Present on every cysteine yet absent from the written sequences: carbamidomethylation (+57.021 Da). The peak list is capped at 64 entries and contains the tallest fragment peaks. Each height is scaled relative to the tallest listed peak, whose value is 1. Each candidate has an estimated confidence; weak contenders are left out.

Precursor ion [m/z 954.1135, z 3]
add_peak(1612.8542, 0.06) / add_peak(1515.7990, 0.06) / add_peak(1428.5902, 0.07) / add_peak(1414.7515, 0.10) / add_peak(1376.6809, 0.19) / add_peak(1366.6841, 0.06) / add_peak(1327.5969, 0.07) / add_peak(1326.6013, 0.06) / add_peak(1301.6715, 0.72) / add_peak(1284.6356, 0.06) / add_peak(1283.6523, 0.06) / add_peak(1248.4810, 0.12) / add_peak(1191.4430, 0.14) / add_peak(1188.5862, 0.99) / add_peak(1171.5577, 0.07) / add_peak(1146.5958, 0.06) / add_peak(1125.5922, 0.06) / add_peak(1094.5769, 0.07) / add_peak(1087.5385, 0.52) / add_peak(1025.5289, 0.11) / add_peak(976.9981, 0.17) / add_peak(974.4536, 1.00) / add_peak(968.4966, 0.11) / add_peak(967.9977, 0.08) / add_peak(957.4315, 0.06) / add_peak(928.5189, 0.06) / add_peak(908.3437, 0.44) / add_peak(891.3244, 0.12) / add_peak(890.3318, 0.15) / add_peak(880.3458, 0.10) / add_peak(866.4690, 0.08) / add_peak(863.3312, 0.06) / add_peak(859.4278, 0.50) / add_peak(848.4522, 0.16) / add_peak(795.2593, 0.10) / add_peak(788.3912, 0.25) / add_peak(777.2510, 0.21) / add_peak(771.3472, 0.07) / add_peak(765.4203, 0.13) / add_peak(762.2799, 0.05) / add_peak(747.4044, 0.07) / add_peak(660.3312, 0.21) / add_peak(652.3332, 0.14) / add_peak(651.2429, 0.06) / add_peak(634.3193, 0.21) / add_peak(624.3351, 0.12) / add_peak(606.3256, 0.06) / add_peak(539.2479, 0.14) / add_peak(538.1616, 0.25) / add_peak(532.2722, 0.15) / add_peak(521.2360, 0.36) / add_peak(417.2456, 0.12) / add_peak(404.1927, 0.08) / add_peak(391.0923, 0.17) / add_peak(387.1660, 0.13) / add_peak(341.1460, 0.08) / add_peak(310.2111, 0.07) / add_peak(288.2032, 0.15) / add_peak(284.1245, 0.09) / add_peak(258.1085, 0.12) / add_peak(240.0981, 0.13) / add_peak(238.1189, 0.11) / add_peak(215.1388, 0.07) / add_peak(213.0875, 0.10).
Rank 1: EQFCDDIPDAGPTIITLDAQQDELR - 0.99
Formula: C121H190N32O46S
Precursor mass error: -1.6 ppm
Cleavages seen: 16 of 24
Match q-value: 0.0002
Peak assignments: 288.20 = y2, 417.25 = y3, 532.27 = y4, 660.33 = y5, 788.39 = y6, 859.43 = y7, 974.45 = y8, 1087.54 = y9, 1188.59 = y10, 1301.67 = y11, 1414.75 = y12, 1515.80 = y13, 1612.85 = y14, 977.00 = y18²⁺, 258.11 = b2, 795.26 = b6, 908.34 = b7, 1248.48 = b11, 957.43 = y8-NH3, 1171.56 = y10-NH3, 1283.65 = y11-H2O, 1284.64 = y11-NH3, 968.00 = y18-H2O²⁺, 240.10 = b2-H2O, 387.17 = b3-H2O, 777.25 = b6-H2O, 890.33 = b7-H2O, 891.32 = b7-NH3, 880.35 = a7, 213.09 = internal-PD, 215.14 = internal-TI, 284.12 = internal-PDA, 341.15 = internal-PDAG, 391.09 = internal-CDD, 538.16 = internal-FCDD, 539.25 = internal-PDAGPT, 968.50 = y18-H2O²⁺ isotope

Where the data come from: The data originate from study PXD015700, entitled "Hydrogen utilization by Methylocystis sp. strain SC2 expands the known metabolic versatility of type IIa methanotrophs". The specimen is from Methylocystis hydrogenophila. Experimental condition: strain: SC2; material: cells. Cleavage enzyme: trypsin. The mass spectrometer was Q Exactive.